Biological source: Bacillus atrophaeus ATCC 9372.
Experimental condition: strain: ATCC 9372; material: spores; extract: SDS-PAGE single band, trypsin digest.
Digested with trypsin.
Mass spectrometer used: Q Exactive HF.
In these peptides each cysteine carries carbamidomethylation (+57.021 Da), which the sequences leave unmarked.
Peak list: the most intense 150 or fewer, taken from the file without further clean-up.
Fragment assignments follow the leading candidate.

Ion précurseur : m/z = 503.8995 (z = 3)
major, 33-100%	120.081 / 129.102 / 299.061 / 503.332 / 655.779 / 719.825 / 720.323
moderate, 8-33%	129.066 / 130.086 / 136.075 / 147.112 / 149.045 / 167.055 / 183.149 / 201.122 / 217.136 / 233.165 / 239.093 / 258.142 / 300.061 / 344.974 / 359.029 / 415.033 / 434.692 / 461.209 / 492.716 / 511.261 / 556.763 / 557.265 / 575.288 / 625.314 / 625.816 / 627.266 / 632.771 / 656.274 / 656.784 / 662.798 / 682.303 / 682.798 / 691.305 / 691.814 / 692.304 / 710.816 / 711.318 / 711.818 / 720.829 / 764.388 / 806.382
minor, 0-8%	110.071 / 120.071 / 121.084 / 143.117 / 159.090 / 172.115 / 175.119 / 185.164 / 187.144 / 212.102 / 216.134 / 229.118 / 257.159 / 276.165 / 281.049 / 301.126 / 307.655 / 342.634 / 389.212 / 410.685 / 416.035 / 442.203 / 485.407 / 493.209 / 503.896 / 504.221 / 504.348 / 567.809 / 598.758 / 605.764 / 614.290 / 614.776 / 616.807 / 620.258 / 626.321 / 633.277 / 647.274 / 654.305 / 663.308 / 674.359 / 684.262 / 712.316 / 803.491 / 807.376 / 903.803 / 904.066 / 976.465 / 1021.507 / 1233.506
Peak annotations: 120.08 (imm F), 121.08 (imm F isotope), 129.10 (y1-H2O), 130.09 (y1-NH3), 147.11 (y1), 159.09 (imm W), 503.90 (parent+++), 614.29 (b6), 632.77 (y10-H2O++), 633.28 (y10-H2O++ isotope), 682.30 (y11-H2O++), 682.80 (y11-NH3++), 691.31 (y11++)
Call: QVPASMFDDWWK
Probability: 90%
Alternatives: none in contention
Mods: none; Chemical formula: C71H96N16O19S; Calculated monoisotopic mass: 1508.6758 Da; Intensity explained: 20%; Bonds covered: 3 of 11; From protein: NH(3)-dependent NAD(+) synthetase (nadE, A0ABN3ZMI8); Residues: 261-272; Residues the ladder does not order: V2-M6, F7-W11